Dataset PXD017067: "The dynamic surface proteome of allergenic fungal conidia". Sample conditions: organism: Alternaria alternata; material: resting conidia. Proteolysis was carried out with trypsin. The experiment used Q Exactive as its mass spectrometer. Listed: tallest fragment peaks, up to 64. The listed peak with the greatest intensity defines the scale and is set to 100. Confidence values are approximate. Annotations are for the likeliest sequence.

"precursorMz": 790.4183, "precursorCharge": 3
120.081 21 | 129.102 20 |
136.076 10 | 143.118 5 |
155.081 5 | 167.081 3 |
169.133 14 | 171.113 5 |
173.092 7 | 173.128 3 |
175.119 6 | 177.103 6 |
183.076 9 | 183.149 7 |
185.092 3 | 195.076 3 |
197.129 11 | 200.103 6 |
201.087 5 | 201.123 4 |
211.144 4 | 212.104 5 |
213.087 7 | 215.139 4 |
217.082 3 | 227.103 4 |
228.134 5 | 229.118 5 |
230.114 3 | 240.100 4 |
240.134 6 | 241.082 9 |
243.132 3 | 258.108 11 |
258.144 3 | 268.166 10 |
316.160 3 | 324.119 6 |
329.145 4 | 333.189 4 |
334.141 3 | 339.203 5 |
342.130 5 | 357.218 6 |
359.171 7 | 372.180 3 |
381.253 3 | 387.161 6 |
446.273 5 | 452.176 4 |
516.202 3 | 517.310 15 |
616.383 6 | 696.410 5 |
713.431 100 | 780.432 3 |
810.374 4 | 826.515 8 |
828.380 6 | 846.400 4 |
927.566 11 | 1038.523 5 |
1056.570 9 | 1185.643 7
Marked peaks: [(175.119, "y1 +R"), (333.189, "y3 +TG"), (446.273, "y4 +L"), (517.310, "y5 +A"), (616.383, "y6 +V"), (713.431, "y7 +P"), (357.218, "y7^2"), (826.515, "y8 +I"), (927.566, "y9 +T"), (1185.643, "y11 +EE"), (1056.570, "y19^2"), (201.087, "b2 +EA"), (258.108, "b3 +G"), (846.400, "b8"), (316.160, "y3-NH3"), (696.410, "y7-NH3"), (183.076, "b2-H2O"), (240.100, "b3-H2O"), (1038.523, "b10-H2O"), (173.092, "a2"), (230.114, "a3"), (143.118, "internal VA-CO"), (167.081, "internal PS-H2O"), (169.133, "internal PV-CO"), (171.113, "internal VA"), (183.149, "internal PI-CO"), (185.092, "internal PS"), (197.129, "internal PV"), (211.144, "internal PI"), (215.139, "internal TI"), (240.134, "internal EK-H2O"), (258.144, "internal EK"), (268.166, "internal PVA"), (334.141, "internal GFE"), (339.203, "internal PIQ"), (381.253, "internal IPVA"), (120.081, "immonium F")]
Call: EAGFEKPSPIQEETIPVALTGR
Confidence: 99%
Modifications: none | Share of listed intensity explained: 70% | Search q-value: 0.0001 | Specificity: one end was not made by the enzyme